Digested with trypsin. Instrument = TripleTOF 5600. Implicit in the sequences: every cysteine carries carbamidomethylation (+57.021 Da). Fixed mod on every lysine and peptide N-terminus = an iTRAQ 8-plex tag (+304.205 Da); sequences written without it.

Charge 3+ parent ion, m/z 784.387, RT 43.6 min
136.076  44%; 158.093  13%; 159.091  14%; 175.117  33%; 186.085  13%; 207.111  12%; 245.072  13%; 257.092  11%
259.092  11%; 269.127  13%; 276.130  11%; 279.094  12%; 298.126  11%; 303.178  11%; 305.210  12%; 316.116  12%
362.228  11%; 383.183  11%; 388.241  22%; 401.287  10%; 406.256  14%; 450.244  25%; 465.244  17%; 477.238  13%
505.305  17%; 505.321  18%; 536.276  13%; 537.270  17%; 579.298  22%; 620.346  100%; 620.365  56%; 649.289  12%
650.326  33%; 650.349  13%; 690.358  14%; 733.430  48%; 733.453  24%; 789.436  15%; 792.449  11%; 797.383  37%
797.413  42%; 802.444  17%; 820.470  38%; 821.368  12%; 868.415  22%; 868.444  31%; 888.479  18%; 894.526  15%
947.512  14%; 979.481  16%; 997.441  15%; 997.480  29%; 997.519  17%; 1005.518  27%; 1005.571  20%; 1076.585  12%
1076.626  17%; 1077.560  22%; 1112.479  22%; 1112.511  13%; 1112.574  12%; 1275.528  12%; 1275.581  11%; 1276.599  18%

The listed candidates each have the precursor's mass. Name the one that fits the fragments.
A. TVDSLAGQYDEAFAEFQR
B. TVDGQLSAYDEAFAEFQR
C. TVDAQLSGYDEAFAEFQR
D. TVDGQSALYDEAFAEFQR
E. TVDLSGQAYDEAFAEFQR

Select E (TVDLSGQAYDEAFAEFQR).

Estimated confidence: very strong
Explained peaks: 620.365 is b3, 733.430 is b4, 136.076 is Imm-Y, 820.470 is b5, 797.383 is y6, 650.326 is y5, 175.117 is y1, 868.444 is y7, 997.480 is y8, 450.244 is y3, 579.298 is y4, 1005.571 is b7, 505.321 is b2, 979.481 is y8-H2O, 406.256 is b1, 1112.511 is y9, 158.093 is y1-NH3, 186.085 is internal GQ, 305.210 is intact tag, 316.116 is internal DEA, 1076.585 is b8, 303.178 is y2, 1275.581 is y10